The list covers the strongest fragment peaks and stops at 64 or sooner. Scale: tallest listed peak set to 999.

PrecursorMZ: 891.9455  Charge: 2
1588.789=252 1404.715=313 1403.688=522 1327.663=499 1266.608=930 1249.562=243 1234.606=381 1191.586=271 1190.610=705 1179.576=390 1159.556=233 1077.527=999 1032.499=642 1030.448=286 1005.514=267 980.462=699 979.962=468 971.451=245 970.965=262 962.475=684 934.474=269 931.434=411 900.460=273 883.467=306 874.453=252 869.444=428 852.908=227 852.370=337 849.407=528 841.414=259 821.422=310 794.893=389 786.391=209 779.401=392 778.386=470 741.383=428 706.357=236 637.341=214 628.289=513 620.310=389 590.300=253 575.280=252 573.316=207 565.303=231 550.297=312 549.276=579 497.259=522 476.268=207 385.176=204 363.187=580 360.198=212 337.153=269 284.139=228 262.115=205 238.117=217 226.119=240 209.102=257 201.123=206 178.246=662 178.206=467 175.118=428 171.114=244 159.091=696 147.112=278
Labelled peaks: {"y1+": 147.11, "y3+": 363.19, "y4+": 549.28, "y5+": 620.31, "y7+": 778.39, "y8+": 849.41, "y10+": 1077.53, "y11+": 1190.61, "y12+": 1327.66, "y15++": 841.41, "b6+": 706.36, "b8+": 934.47, "b9+": 1005.51, "b12+": 1234.61, "b5-H2O+": 575.28, "a2+": 171.11, "Imm-W": 159.09}
Shortlist:
#1 TPWAHIDIAGTAWSEK (99%)
Modifications: none | Bond coverage: 10 of 15 | Stretches of unproven order: P2-A4, D7-I8, G10-T11, S14-E15

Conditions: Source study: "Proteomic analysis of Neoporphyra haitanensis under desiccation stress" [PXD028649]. Sample species: Pyropia haitanensis. The sample: material: thalli; treatment: desiccation to 5% relative water content. For digestion, trypsin was used. Data were collected with HCD fragmentation on Orbitrap Fusion Lumos.